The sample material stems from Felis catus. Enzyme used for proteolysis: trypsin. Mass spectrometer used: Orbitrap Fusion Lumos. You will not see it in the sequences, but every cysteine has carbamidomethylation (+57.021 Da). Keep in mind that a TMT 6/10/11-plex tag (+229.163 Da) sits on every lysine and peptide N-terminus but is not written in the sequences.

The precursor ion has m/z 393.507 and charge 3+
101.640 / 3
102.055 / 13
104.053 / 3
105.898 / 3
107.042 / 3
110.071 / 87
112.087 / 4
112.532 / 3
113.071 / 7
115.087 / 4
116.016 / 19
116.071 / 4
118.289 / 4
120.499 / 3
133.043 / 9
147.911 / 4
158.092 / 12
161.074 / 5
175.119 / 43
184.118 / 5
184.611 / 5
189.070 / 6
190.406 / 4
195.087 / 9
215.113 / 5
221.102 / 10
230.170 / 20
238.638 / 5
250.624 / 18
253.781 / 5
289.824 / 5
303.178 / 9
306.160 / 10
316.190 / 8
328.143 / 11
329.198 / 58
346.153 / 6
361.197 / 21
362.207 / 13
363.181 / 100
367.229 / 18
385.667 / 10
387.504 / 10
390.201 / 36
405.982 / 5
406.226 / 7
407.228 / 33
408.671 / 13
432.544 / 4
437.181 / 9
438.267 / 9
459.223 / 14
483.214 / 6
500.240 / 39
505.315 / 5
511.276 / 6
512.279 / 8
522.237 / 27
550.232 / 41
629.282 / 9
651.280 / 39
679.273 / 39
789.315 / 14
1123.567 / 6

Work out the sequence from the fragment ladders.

Precursor m/z 393.507, charge 3+, neutral mass 1177.499 Da.

Reading from the C-terminal end, the y series starts at water plus a proton (19.018):
y1 175.119: +156.101 = R
y2 306.160: +131.041 = M
y3 363.181: +57.021 = G
y4 500.240: +137.059 = H
y5 629.282: +129.042 = E
y6 789.315: +160.033 = C(+57.02)
The last y ion falls 389.19 short of MH+, which corresponds to C(+57.02) with the terminal +229.16

The b ladder begins at 1.007 (a proton) and is read from the N-terminus:
b1 390.201: +389.194 = C(+57.02) with the terminal +229.16
b2 550.232: +160.031 = C(+57.02)
b3 679.273: +129.041 = E

Sequence matched: CCEHGMR (theoretical mass 1177.499 Da).

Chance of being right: 0.99
Marked peaks: 175.12 [y1]; 306.16 [y2]; 363.18 [y3]; 500.24 [y4]; 250.62 [y4 2+]; 629.28 [y5]; 789.32 [y6]; 390.20 [b1]; 550.23 [b2]; 679.27 [b3]; 408.67 [b4 2+]; 437.18 [b5 2+]; 158.09 [y1-NH3]; 346.15 [y3-NH3]; 483.21 [y4-NH3]; 362.21 [a1]; 522.24 [a2]; 651.28 [a3]; 387.50 [p-H2O 3+]; 161.07 [int GM-CO]; 189.07 [int GM]; 195.09 [int HG]; 102.06 [E immonium]; 104.05 [M immonium]; 110.07 [H immonium]; 112.09 [R-NH3 immonium]; 133.04 [C(cam) immonium]; 230.17 [cleaved tag]